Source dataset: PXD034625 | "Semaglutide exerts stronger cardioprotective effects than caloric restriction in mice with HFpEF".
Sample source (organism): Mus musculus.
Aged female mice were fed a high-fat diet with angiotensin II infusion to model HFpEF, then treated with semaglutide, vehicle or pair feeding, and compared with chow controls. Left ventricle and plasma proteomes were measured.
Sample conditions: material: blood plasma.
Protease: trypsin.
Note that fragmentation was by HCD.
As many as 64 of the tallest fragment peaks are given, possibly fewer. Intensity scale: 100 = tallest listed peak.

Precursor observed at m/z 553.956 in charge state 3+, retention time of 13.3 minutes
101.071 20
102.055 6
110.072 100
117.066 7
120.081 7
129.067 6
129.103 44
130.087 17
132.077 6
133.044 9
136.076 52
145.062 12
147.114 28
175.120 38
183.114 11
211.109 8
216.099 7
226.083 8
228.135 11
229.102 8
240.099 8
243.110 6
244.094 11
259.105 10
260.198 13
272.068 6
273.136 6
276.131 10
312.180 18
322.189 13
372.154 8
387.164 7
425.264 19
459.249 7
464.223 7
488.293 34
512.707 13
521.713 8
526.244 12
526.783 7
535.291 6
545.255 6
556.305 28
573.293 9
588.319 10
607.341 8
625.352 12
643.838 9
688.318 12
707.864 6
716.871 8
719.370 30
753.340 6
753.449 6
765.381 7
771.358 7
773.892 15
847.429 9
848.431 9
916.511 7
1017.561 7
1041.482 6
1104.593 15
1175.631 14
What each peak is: y1 = 147.114, y2 = 260.198, y4 = 488.293, y5 = 625.352, y6 = 753.449, y7 = 916.511, y8 = 1017.561, y9 = 1104.593, y10 = 1175.631, y10^2+ = 588.319, y12^2+ = 716.871, y13^2+ = 773.892, b2 = 228.135, y1-H2O = 129.103, y1-NH3 = 130.087, y11-NH3^2+ = 643.838, y12-H2O^2+ = 707.864, y13-NH3^2+ = 765.381, b2-NH3 = 211.109, int NE-CO = 216.099, int NE-H2O = 226.083, int PM = 229.102, int NE = 244.094, int NEQ = 372.154, immonium Q = 101.071, immonium E = 102.055, immonium H = 110.072, immonium Y = 136.076
First choice: INEQASTYKHPMIK - 99%
Modifications: none
Molecular formula: C73H118N20O22S
Calculated monoisotopic mass: 1658.8450 Da
Bonds covered: 11 of 13
Observed mass: 1658.846 Da
Order taken from the database: E3-Q4, P11-M12